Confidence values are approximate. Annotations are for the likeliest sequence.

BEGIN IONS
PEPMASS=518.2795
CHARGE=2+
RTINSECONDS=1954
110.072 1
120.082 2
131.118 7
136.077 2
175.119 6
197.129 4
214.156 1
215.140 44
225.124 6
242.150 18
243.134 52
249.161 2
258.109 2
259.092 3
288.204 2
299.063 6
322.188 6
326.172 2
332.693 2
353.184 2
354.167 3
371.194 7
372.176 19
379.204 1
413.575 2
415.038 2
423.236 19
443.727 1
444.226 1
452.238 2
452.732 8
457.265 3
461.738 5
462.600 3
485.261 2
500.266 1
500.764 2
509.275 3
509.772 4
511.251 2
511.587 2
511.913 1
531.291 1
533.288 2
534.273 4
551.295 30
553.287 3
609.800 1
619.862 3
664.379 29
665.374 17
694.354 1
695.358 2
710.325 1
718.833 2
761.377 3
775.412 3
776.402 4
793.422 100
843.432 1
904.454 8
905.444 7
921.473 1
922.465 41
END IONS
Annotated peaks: y1+ +R (175.119), y2+ +F (322.188), y3+ +T (423.236), y4+ +Q (551.295), y5+ +I (664.379), y5++ (332.693), y6+ +E (793.422), y7+ +Q[+0.9840] (922.465), y7++ (461.738), b2+ +IQ[+0.9840] (243.134), b3+ +E (372.176), b4+ +I (485.261), y4-H2O+ (533.288), y4-NH3+ (534.273), y6-H2O+ (775.412), y6-NH3+ (776.402), y7-H2O+ (904.454), y7-NH3+ (905.444), y7-H2O++ (452.732), b2-H2O+ (225.124), b3-H2O+ (354.167), b7-H2O+ (843.432), a2+ (215.140), a4+ (457.265), p-H2O++ (509.275), int(IQ-CO) (214.156), int(IQ) (242.150), int(Q[+0.9840]E) (259.092), int(EIQ-H2O) (353.184), int(EIQ) (371.194), F immonium (120.082)
Suggested sequence: IQ[+0.9840]EIQTFR, 0.99
Mods: deamidation on Q2; Elemental formula: C46H74N12O15; Precursor error: +4.6 ppm; Explained intensity: 84%; Bond coverage: 7 of 7; Observed mass: 1034.544 Da; Residues the ladder does not order: none

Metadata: In terms of species, the sample is from Homo sapiens. Enzymatic digestion was performed using trypsin. Fragmentation was carried out by HCD.